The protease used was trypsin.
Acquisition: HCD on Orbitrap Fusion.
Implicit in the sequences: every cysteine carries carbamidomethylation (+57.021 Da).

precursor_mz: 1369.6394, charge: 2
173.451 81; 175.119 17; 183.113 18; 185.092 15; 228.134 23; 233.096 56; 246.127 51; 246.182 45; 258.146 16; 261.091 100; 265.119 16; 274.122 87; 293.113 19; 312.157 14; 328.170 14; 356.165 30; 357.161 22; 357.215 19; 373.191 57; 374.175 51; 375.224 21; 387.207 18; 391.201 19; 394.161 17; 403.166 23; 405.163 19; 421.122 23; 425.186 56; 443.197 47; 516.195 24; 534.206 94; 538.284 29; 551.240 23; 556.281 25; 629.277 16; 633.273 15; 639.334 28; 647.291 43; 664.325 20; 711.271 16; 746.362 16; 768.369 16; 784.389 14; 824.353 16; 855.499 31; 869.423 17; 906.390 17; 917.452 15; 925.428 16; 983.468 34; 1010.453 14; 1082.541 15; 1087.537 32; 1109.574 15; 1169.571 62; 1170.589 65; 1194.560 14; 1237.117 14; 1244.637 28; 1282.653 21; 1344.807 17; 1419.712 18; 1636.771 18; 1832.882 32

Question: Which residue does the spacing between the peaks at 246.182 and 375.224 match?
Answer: A difference of 129.042 is observed; it matches glutamate (E), residue mass 129.043.

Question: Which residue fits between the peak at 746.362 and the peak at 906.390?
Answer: The interval measures 160.028 and matches cysteine (C) with carbamidomethylation, residue mass 160.031.

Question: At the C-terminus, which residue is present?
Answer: Lysine, written K.

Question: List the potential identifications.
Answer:
1) EMICIVCPVGCHISVNTETYEVK (secure, 99%)

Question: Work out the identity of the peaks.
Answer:
a2: 233.096
internal IC-CO: 246.127
y2: 246.182
b2: 261.091
internal TY: 265.119
internal IC: 274.122
internal YE: 293.113
b3-H2O: 356.165
internal VCP: 357.161
y3-H2O: 357.215
internal CIV: 373.191
b3: 374.175
y3: 375.224
internal ICI: 387.207
internal ETY: 394.161
internal MIC: 405.163
b4-H2O: 516.195
b4: 534.206
y4: 538.284
internal PVGCH: 551.240
b5-H2O: 629.277
y5: 639.334
b5: 647.291
internal PVGCHI: 664.325
b6: 746.362
y7: 869.423
b7: 906.390
y8: 983.468
y9: 1082.541
y10: 1169.571
y11: 1282.653
y12: 1419.712
y14: 1636.771
y16: 1832.882

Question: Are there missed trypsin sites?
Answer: Count: 0.